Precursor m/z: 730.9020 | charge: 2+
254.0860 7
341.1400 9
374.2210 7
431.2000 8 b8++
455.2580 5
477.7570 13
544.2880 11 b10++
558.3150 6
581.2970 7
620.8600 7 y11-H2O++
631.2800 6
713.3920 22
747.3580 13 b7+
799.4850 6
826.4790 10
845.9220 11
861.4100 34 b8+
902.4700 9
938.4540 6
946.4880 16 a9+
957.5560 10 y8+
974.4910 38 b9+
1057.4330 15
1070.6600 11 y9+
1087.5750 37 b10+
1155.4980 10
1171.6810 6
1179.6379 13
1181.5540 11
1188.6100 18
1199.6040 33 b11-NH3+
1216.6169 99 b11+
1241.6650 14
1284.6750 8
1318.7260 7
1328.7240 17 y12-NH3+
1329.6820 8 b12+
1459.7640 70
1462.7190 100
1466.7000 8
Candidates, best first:
1. DSSTLSRNIIELL (confidence 98%)
Formula: C62H109N17O23
Calculated mass: 1459.7882 Da
Precursor error: +0.8 ppm
Cleavages seen: 8 of 12
Observed mass: 1459.789 Da
Stretches of unproven order: D1-T4, S6-R7

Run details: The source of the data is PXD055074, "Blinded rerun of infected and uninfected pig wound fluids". Origin (species): Sus scrofa domesticus. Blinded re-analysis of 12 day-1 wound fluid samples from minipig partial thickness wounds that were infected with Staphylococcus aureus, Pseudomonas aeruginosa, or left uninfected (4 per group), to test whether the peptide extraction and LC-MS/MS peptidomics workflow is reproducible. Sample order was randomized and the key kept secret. Sample conditions: material: wound fluid from dressing; time: 24 hours post infection (day 1); extract: endogenous peptides (30 kDa filtrate). Protease used: trypsin. Acquisition was done on timsTOF HT.